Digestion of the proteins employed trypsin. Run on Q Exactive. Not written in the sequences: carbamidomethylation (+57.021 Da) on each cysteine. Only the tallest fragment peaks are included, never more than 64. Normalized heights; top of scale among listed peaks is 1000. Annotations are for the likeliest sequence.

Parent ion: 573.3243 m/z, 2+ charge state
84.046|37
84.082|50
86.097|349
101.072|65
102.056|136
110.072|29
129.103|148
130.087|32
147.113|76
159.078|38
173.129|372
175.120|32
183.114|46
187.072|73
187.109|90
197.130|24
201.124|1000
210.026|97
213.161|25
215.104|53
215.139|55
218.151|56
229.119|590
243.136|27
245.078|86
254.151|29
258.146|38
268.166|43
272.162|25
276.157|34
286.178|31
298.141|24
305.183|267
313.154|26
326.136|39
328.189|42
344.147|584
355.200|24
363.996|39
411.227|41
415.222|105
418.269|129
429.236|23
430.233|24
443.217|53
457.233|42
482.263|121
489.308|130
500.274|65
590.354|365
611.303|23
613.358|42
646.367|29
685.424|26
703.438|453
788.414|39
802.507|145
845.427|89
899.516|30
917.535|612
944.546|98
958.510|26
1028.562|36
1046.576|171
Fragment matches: 201.124 a2; 917.535 y9; 229.119 b2; 344.147 b3; 703.438 y7; 590.354 y6; 86.097 Imm-L/I; 305.183 y3; 1046.576 y10; 129.103 y1-H2O; 802.507 y8; 102.056 Imm-E; 489.308 y5; 418.269 y4; 415.222 a4; 187.109 int. DV-CO; 245.078 int. ED; 147.113 y1; 218.151 y2; 215.139 int. LT; 215.104 int. DV; 443.217 b4; 84.082 Imm-K-NH3; 268.166 int. LTA-H2O; 457.233 int. EDVL; 328.189 int. DVL; 326.136 b3-H2O; 159.078 int. SA; 84.046 Imm-E-H2O; 1028.562 y10-H2O; 130.087 y1-NH3; 286.178 int. LTA; 899.516 y9-H2O; 254.151 int. AIS-H2O; 685.424 y7-H2O; 213.161 int. VL; 272.162 int. AIS; 197.130 int. LT-H2O; 429.236 int. DVLT
Best match: VEDVLTAISAK
Confidence in the match: confident, 99%
Elemental formula: C50H88N12O18
Calculated monoisotopic mass: 1144.6340 Da
Mass error: +0.1 ppm
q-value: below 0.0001
Observed mass: 1144.634 Da